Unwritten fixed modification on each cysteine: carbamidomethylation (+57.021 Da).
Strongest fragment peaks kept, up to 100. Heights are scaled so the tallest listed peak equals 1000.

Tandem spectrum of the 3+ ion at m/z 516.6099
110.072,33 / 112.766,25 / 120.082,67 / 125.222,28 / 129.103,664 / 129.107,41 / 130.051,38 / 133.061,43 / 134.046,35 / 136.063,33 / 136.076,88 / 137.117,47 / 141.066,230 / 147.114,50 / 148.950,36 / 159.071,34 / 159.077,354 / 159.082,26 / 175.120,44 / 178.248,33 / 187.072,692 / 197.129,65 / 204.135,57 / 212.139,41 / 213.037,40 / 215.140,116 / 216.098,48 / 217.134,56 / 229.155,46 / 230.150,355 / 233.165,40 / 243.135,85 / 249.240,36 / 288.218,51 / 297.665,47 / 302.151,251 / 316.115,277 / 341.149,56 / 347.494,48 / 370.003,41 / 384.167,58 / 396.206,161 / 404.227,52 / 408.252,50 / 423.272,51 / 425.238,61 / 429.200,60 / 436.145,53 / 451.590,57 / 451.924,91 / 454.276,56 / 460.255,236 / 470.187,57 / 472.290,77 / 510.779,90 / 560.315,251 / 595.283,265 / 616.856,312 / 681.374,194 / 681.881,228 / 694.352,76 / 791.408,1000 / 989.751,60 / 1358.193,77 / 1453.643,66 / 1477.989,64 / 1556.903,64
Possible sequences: {"GEELVTKPVGGNYGK": "99%"}
Bond coverage: 10 of 14
Neutral mass: 1546.808 Da
Order taken from the database: G1-E2, G10-Y13
Labelled peaks: 129.103: y(1)-18 | 136.076: Imm-Y | 147.114: y(1) | 159.077: a(2) | 187.072: b(2) | 197.129: int PV | 204.135: y(2) | 212.139: int TK-18 | 215.140: int EL-28 | 230.150: int TK | 243.135: int EL | 316.115: b(3) | 396.206: y(8)^2+ | 429.200: b(4) | 460.255: y(9)^2+ | 510.779: y(10)^2+ | 560.315: y(11)^2+ | 595.283: y(6) | 616.856: y(12)^2+ | 681.374: y(13)^2+ | 681.881: y(13)^2+ isotope | 694.352: y(7) | 791.408: y(8)

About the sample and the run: Derived from Homo sapiens. Sample conditions: strain: A549; material: cells; treatment: TNF-alpha; extract: TiO2 phosphopeptide enrichment. The fragmentation method was HCD.